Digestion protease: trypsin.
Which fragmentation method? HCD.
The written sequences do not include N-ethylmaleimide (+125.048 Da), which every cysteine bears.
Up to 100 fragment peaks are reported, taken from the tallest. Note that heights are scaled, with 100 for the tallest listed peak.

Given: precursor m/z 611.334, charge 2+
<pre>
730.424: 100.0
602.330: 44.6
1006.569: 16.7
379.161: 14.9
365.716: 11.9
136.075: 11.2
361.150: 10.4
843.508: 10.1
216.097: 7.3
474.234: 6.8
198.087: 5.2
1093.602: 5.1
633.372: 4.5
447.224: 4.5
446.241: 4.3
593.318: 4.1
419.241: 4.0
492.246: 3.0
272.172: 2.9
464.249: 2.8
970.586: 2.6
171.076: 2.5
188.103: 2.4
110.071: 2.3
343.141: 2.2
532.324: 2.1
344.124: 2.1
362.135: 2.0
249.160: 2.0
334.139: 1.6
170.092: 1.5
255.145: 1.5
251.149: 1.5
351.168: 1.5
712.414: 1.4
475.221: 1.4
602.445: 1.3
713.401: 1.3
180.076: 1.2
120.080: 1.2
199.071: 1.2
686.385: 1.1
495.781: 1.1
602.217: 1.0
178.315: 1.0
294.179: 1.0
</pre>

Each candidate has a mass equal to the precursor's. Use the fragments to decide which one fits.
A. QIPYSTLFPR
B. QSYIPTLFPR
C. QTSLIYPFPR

Pick B, QSYIPTLFPR.

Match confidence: confident
Labelled peaks: {"y6": 730.42, "prec-H2O^2+": 602.33, "y8": 1006.57, "b3": 379.16, "y6^2+": 365.72, "imm(Y)": 136.08, "b3-H2O": 361.15, "y7": 843.51, "b2": 216.10, "b4-H2O": 474.23, "b2-H2O": 198.09, "y9": 1093.60, "y5": 633.37, "y3": 419.24, "b4": 492.25, "y2": 272.17, "a4": 464.25, "a2": 188.10, "y4": 532.32, "b3-NH3": 362.14, "y2-NH3": 255.15, "a3": 351.17, "y6-H2O": 712.41, "b4-NH3": 475.22, "y6-NH3": 713.40, "imm(F)": 120.08, "b2-NH3": 199.07}